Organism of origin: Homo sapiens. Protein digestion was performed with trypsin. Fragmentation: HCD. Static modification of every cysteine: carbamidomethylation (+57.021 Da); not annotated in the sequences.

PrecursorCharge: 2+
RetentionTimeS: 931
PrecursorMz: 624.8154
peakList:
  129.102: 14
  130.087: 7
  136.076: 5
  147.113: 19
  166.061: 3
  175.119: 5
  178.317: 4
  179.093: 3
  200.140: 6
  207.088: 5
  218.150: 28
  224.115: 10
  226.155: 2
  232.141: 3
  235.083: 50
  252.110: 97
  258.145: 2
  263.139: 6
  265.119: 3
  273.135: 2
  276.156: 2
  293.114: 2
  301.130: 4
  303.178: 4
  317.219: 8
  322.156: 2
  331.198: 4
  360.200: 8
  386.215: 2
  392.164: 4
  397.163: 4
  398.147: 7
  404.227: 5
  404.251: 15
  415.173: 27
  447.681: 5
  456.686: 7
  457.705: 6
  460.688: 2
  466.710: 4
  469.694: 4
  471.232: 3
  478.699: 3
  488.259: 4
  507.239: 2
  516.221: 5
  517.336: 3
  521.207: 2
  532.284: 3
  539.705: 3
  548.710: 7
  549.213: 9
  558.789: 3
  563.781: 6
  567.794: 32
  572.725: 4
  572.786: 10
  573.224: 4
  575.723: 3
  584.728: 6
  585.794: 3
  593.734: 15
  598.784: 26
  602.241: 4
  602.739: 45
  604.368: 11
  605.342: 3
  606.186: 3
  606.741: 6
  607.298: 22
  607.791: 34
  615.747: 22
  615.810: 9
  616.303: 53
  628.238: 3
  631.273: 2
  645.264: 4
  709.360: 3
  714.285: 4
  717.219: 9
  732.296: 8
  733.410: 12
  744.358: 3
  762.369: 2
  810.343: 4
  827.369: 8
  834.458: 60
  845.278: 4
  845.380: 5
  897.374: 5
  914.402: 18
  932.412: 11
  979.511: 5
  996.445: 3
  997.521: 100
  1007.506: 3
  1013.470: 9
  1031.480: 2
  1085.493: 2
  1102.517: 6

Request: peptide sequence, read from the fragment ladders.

The precursor at m/z 624.8154, charge 2+, has a neutral mass of 1247.616 Da.

y series, read from the C-terminus, beginning at water plus a proton (19.018):
y1 147.113: +128.095 = K
y2 218.150: +71.037 = A
y3 317.219: +99.069 = V
y4 404.251: +87.032 = S
y5 517.336: +113.085 = L/I
y6 604.368: +87.032 = S
y7 733.410: +129.042 = E
y8 834.458: +101.048 = T
y9 997.521: +163.063 = Y
From the final y ion to the full peptide (MH+): 251.10 = a gap (could be H + N, in either order)

b ladder, starting at 1.007 for a proton, read from the N-terminus:
b2 252.110: +251.103 = a gap (could be H + N, in either order)
b3 415.173: +163.063 = Y
b4 516.221: +101.048 = T
b5 645.264: +129.043 = E
b6 732.296: +87.032 = S
b7 845.380: +113.084 = L/I
b8 932.412: +87.032 = S
b9 1031.480: +99.068 = V
b10 1102.517: +71.037 = A
MH+ - H2O - last b ion: 128.10 = K

Partial sequence: <251.103>YTESLSVAK. Mass does not tell L from I, so L stands for either.

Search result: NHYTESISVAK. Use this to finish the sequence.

The gap of 251.103 is NH, calculated 251.102.
Its calculated mass is 1247.615 Da, and the precursor gives 1247.616.

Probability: 0.99
Peak labels: 129.10 y1-H2O; 130.09 y1-NH3; 136.08 imm Y; 147.11 y1; 200.14 y2-H2O; 218.15 y2; 224.12 a2; 235.08 b2-NH3; 252.11 b2; 258.15 internal SVA; 265.12 internal YT; 273.14 internal HY-CO; 301.13 internal HY; 317.22 y3; 397.16 b3-H2O; 398.15 b3-NH3; 404.25 y4; 415.17 b3; 457.71 b8-H2O^2; 466.71 b8^2; 507.24 b9-H2O^2; 516.22 b4; 517.34 y5; 558.79 y10-H2O^2; 567.79 y10^2; 604.37 y6; 615.81 prec-H2O^2; 616.30 prec-NH3^2; 628.24 b5-NH3; 645.26 b5; 714.29 b6-H2O; 732.30 b6; 733.41 y7; 827.37 b7-H2O; 834.46 y8; 845.38 b7; 914.40 b8-H2O; 932.41 b8; 979.51 y9-H2O; 997.52 y9; 1013.47 b9-H2O; 1031.48 b9; 1085.49 b10-NH3; 1102.52 b10